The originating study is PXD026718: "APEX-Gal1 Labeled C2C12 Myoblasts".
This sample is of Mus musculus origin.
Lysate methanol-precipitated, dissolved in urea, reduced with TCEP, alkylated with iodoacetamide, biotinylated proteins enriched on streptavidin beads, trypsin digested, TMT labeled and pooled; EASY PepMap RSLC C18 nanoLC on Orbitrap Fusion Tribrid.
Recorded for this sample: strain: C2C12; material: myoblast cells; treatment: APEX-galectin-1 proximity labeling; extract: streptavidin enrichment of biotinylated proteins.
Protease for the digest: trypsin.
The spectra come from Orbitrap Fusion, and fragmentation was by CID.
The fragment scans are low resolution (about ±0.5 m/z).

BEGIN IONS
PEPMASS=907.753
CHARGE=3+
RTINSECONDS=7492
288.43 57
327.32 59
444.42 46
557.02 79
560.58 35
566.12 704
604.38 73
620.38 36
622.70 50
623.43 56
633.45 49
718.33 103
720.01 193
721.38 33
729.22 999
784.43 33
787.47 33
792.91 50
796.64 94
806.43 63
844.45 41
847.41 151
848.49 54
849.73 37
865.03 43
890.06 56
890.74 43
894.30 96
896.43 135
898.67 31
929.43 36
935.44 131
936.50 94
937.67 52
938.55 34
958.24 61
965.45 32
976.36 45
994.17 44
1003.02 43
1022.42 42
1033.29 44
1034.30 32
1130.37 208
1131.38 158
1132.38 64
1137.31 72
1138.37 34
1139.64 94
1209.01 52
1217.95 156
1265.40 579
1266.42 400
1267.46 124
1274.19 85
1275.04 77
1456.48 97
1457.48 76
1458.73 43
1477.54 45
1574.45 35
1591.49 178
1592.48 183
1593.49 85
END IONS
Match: [+229.1629]-YLNWESDQPDNPGEENC[+57.0215]GVIR (99%)
Modifications: a TMT 6/10/11-plex tag on the N-terminus and carbamidomethylation on C17
Monoisotopic mass: 2720.2339 Da
Bonds covered: 16 of 20
From protein: C-type mannose receptor 2 (Mrc2, Q64449)
Order taken from the database: Y1-N3, P9-D10, G18-V19
Ions assigned: y10++ = 566.12, y5 = 604.38, b3 = 620.38, y11++ = 622.70, y6 = 718.33, y13-H2O++ or y13-NH3++ = 720.01, y13++ = 729.22, y14++ = 792.91, b11++ = 796.64, b4 = 806.43, y7 = 847.41, y7 13C = 848.49, y16++ = 894.30, b5 = 935.44, b5 13C = 936.50, y8 = 976.36, b6 = 1022.42, y9 = 1033.29, y9 13C = 1034.30, y10 = 1130.37, y10 13C = 1131.38, b7 = 1137.31, b7 13C = 1138.37, b17++ = 1139.64, b19++ = 1217.95, b8 = 1265.40, b8 13C = 1266.42, b20++ = 1274.19, y13 = 1456.48, y13 13C = 1457.48, b10 = 1477.54, b11 = 1591.49, b11 13C = 1592.48